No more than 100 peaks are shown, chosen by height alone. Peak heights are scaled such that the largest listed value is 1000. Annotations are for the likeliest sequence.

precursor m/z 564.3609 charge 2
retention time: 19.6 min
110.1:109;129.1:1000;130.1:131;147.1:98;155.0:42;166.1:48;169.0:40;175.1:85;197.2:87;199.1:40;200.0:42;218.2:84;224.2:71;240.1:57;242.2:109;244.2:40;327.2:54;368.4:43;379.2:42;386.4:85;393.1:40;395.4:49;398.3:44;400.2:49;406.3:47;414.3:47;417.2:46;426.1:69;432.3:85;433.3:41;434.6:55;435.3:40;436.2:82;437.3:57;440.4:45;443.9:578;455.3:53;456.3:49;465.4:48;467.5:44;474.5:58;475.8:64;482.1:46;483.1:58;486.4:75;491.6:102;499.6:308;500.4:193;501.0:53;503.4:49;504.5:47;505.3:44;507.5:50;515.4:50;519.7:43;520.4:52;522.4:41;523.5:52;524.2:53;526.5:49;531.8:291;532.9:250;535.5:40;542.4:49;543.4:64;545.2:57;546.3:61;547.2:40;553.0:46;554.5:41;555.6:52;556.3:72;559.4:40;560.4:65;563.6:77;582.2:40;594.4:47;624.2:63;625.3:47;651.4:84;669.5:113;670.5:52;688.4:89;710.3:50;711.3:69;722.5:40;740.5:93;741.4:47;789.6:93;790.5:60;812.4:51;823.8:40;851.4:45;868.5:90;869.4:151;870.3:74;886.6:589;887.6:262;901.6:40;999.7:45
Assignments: y1 +K at 147.1 | y2 +A at 218.2 | y4 +TI at 432.3 | y5 +Q at 560.4 | y6 +K at 688.4 | y7 +T at 789.6 | y8 +P at 886.6 | y8^2 at 443.9 | b2 +KL at 242.2 | b4 +PT at 440.4 | y1-18 at 129.1 | y4-18 at 414.3 | y7-18^2 at 386.4 | y8-18 at 868.5 | y8-17 at 869.4 | b2-18 at 224.2 | y7 13C at 790.5 | y8-17 13C at 870.3 | y8 13C at 887.6
Candidate peptides:
#1 KLPTKQTIAK [0.99]
Calculated mass: 1126.7074 Da
Precursor error: -0.1 ppm
Bond coverage: 7 of 9
Protein match: Heparan sulfate 2-O-sulfotransferase 1 (Hs2st1, Q8R3H7)
Location: 294-303
Protein's organism: Mus musculus
Measured neutral mass: 1126.707 Da

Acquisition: The material is from Mus musculus. Digest: trypsin. Fragment m/z values are accurate only to about 0.5.